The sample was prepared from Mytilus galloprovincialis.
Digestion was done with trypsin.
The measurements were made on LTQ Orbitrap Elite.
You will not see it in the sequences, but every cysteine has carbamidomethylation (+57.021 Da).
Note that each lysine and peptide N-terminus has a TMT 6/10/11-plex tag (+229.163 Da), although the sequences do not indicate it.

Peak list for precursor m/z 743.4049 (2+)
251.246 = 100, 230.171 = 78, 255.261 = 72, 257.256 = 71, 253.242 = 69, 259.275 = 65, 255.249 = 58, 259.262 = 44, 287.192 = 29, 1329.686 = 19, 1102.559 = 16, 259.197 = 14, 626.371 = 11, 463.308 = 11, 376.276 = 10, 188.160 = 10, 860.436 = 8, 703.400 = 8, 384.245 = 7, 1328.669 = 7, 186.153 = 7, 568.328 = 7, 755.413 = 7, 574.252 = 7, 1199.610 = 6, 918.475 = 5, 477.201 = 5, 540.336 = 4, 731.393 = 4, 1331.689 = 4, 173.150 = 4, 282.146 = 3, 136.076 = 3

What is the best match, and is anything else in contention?
GPPSYEYSK
Match probability: 99%
Could also be: none

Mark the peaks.
230.17 cleaved tag | 287.19 b1 | 1102.56 y7 | 259.20 a1 | 626.37 y3 | 463.31 y2 | 376.28 y1 | 860.44 b6 | 703.40 a5 | 384.25 b2 | 568.33 b4 | 755.41 y4 | 1199.61 y8 | 918.48 y5 | 540.34 a4 | 731.39 b5 | 136.08 Imm-Y

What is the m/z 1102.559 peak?
The peak at m/z 1102.559 is the ion y7, which here means the last 7 residues (PSYEYSK), charge 1+.

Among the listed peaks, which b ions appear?
b1, b2, b4, b5 and b6.

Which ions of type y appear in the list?
y1, y2, y3, y4, y5, y7 and y8.